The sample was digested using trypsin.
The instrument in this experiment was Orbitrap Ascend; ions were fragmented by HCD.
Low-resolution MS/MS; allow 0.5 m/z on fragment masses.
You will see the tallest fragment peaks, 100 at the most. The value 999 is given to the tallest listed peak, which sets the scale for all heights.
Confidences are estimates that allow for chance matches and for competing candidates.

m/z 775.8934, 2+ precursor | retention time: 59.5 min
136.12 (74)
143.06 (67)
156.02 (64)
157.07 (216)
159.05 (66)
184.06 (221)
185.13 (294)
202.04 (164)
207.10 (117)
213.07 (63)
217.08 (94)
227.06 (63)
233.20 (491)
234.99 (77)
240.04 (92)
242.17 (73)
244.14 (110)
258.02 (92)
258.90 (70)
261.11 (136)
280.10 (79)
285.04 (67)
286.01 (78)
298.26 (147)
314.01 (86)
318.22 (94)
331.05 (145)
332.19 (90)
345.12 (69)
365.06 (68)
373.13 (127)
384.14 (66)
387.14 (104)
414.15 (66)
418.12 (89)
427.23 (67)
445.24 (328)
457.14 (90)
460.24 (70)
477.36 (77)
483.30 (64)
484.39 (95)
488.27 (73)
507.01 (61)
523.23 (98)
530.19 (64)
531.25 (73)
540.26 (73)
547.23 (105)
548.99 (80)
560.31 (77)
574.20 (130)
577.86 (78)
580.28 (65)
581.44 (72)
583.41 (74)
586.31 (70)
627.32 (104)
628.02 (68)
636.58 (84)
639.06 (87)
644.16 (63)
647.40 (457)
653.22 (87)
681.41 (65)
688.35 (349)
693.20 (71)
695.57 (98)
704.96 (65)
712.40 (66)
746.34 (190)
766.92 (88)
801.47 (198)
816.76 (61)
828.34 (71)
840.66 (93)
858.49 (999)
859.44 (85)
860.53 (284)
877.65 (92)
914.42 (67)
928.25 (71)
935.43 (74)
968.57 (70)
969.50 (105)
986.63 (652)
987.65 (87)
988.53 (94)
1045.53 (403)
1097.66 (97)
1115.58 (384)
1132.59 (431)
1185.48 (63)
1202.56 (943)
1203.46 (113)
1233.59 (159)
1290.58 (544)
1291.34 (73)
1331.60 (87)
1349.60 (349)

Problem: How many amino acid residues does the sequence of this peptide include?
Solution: A total of 14 residues.

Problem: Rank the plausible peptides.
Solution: FLGTSGQNVSDIFR(+10)
Probability: 99%

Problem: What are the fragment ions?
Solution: y1+ at 185.13, a2+ at 233.20, b2-NH3+ at 244.14, b2+ at 261.11, b3+ at 318.22, y2+ at 332.19, y3-H2O+ at 427.23, y3+ at 445.24, b5-H2O+ at 488.27, y9++ at 523.23, y4+ at 560.31, y5+ at 647.40, y6+ at 746.34, precursor-H2O++ at 766.92, y7+ at 860.53, y8+ at 988.53, y9+ at 1045.53, y10+ at 1132.59, b12-NH3+ at 1202.56, b12-NH3+ M+1 at 1203.46, y11+ at 1233.59, y12+ at 1290.58, b13-NH3+ at 1349.60

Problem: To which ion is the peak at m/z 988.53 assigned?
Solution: The peak at m/z 988.53 is the ion y8+, which here means the last 8 residues (QNVSDIFR), charge 1+.

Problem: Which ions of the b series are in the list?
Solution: b2 and b3.